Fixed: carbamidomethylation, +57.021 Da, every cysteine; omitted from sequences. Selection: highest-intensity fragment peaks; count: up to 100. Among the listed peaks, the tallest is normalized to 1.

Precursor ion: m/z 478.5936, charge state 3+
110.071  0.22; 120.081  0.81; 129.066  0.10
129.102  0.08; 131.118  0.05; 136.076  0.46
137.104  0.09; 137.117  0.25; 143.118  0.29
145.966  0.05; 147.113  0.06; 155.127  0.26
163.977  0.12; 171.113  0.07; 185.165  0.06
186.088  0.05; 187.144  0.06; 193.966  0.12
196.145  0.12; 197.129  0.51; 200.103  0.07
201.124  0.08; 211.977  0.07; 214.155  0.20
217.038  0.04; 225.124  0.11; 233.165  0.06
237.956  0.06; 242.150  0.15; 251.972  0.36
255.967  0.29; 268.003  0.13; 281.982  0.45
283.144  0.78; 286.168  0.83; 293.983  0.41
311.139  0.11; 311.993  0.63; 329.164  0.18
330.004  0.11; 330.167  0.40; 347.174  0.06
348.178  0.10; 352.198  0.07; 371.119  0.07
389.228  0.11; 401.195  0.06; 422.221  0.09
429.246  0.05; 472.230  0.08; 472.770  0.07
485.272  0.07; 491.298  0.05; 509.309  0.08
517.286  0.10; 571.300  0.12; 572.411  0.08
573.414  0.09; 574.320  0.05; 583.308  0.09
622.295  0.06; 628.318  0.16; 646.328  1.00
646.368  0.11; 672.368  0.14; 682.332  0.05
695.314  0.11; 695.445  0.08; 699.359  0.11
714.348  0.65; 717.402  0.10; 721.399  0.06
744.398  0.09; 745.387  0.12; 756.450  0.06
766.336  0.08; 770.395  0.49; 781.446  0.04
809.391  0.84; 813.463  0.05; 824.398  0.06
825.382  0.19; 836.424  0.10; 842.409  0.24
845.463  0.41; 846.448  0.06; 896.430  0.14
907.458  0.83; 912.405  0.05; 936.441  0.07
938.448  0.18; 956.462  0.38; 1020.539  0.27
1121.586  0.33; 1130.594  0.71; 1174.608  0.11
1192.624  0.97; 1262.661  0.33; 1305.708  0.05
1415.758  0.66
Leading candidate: QIATLHAQVADMK(+8.01) (prob. 99%)
PTMs: a heavy SILAC label on K13 | Calculated monoisotopic mass: 1432.7588 Da | Precursor error: +0.1 ppm | Bond coverage: 12 of 12 | Protein: Myosin-9 (MYH9, P35579) | Protein positions: 1358-1370 | Taxon: Homo sapiens | Precursor neutral mass: 1432.759 Da
Peak labels:
ion	m/z
y1	155.127
y2	286.168
y3	401.195
y4	472.230
y5	571.300
y6	699.359
y7	770.395
y8	907.458
y9	1020.539
y10	1121.586
y11	1192.624
y12	1305.708
b2	242.150
y1-H2O	137.117
y6-NH3	682.332
y11-H2O	1174.608
b2-NH3	225.124
b5-H2O	509.309
b6-H2O	646.368
b7-H2O	717.402
b8-H2O	845.463
b8-NH3	846.448
b9-H2O(2+)	472.770
b11-H2O	1130.594
a2	214.155
TLH internal	352.198
immonium H	110.071

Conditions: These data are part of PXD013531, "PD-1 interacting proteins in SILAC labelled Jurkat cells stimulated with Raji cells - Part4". This one is from Homo sapiens. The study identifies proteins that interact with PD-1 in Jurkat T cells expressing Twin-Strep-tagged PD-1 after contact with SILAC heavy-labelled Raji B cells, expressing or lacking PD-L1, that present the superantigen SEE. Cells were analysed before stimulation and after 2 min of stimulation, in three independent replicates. Conditions of this sample: strain: Jurkat T cells with heavy-labelled Raji B cells; material: PD-1-OST affinity-purified complexes from cell lysate; extract: Strep-Tactin affinity purification. Protein cleavage by trypsin. Instrument: Orbitrap Fusion Lumos. Processing: isotope clusters collapsed and converted to charge 1; other peaks left as measured.